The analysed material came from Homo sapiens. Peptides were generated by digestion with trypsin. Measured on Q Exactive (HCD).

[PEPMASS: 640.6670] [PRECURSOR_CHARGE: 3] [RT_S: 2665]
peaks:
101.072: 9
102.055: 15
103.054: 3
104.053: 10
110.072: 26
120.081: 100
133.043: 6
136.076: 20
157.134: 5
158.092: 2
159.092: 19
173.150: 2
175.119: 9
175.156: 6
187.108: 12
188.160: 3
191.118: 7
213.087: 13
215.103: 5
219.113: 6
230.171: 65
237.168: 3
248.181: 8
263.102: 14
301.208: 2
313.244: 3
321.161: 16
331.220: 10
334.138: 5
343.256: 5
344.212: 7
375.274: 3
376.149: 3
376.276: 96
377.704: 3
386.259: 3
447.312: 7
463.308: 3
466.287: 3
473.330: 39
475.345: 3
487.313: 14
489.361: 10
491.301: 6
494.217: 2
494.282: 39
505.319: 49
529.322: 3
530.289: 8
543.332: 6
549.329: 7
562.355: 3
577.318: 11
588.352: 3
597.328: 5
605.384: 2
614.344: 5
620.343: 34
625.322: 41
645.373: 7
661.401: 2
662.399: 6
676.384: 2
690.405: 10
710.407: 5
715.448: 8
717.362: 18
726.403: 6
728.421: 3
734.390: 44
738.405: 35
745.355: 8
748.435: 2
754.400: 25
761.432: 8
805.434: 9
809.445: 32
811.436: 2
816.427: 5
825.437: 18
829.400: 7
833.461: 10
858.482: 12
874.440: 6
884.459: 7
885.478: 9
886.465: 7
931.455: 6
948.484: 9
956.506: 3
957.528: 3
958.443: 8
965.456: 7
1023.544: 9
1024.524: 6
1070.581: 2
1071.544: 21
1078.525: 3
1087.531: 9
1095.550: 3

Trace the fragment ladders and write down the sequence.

Precursor m/z = 640.6670, charge = 3+, neutral mass = 1918.979 Da.

y ladder, read from the C-terminal end, beginning with water plus a proton (19.018):
y1 376.276: +357.258 = K(+229.16)
y2 505.319: +129.043 = E
y3 620.343: +115.024 = D
y4 734.390: +114.047 = N
y5 833.461: +99.071 = V
y6 948.484: +115.023 = D
y7 1095.550: +147.066 = F
MH+ - last y ion: 824.44 = unidentified residues

b series, N-terminal residue first, counted from a proton (1.007):
b1 331.220: +330.213 = T with the terminal +229.16
b2 494.282: +163.062 = Y
b4 754.400: +260.118 = a gap, perhaps L/I + M(+15.99), or P + Y
b5 825.437: +71.037 = A
b7 1087.531: +262.094 = a gap, perhaps D + F, or M + M

Together the steps give (+229.16)-TY{260.118}AFDVNDEK(+229.16), with each open stretch written as its mass.

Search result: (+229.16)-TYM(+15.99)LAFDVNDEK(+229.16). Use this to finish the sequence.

The gap of 260.118 is M(+15.99)L, calculated 260.119.
Total: 1918.975 Da calculated, 1918.979 Da from the precursor.

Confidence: near certain
What each peak is: [(102.055, "imm(E)"), (104.053, "imm(M)"), (120.081, "imm(F)"), (136.076, "imm(Y)"), (187.108, "int DV-CO"), (191.118, "int AF-CO"), (215.103, "int DV"), (219.113, "int AF"), (230.171, "tag ion"), (263.102, "int FD"), (331.220, "b1"), (334.138, "int AFD"), (376.276, "y1"), (466.287, "a2"), (487.313, "y2-H2O"), (494.282, "b2"), (505.319, "y2"), (577.318, "b3-CH4SO"), (620.343, "y3"), (690.405, "b4-CH4SO"), (717.362, "y4-NH3"), (726.403, "a4"), (734.390, "y4"), (754.400, "b4"), (816.427, "y5-NH3"), (825.437, "b5"), (833.461, "y5"), (931.455, "y6-NH3"), (948.484, "y6"), (1078.525, "y7-NH3"), (1087.531, "b7"), (1095.550, "y7")]